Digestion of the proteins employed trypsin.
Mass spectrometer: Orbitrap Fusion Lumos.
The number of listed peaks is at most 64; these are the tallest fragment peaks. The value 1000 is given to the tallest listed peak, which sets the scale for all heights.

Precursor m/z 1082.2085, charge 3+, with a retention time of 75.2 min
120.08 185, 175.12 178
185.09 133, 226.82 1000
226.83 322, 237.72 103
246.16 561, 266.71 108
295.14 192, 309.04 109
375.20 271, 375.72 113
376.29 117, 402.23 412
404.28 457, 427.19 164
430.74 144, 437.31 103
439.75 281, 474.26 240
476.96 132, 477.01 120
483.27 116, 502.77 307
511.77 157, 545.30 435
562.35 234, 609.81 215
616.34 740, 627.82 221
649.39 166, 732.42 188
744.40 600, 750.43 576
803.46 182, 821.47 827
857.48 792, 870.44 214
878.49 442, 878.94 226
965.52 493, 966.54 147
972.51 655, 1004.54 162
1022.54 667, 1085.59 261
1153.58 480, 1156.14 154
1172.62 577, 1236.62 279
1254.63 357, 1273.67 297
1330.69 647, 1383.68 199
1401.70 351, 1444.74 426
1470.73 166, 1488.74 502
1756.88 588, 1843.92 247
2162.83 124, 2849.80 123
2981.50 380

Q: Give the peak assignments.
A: [(175.12, "y1 +R"), (246.16, "y2 +A"), (375.20, "y3 +E"), (545.30, "y5 +GL"), (616.34, "y6 +A"), (744.40, "y7 +Q"), (857.48, "y8 +L"), (972.51, "y9 +D"), (1085.59, "y10 +L"), (1172.62, "y11 +S"), (1273.67, "y12 +T"), (1330.69, "y13 +G"), (1444.74, "y14 +N"), (1756.88, "y17 +PSQ"), (878.94, "y17++"), (1843.92, "y18 +S"), (404.28, "b1 +(+304.21)-V"), (562.35, "b3 +GT"), (649.39, "b4 +S"), (750.43, "b5 +T"), (821.47, "b6 +A"), (878.49, "b7 +G"), (965.52, "b8 +S"), (1022.54, "b9 +G"), (1153.58, "b10 +M"), (1254.63, "b11 +T"), (1401.70, "b12 +F"), (1488.74, "b13 +S"), (732.42, "b5-H2O"), (803.46, "b6-H2O"), (1004.54, "b9-H2O"), (1236.62, "b11-H2O"), (1383.68, "b12-H2O"), (376.29, "a1"), (185.09, "internal-SP"), (427.19, "internal-PSQN"), (120.08, "immonium F")]

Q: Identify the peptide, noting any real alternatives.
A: (+304.21)-VGTSTAGSGMTFSPSQNGTSLDLQAGLEAR - 99%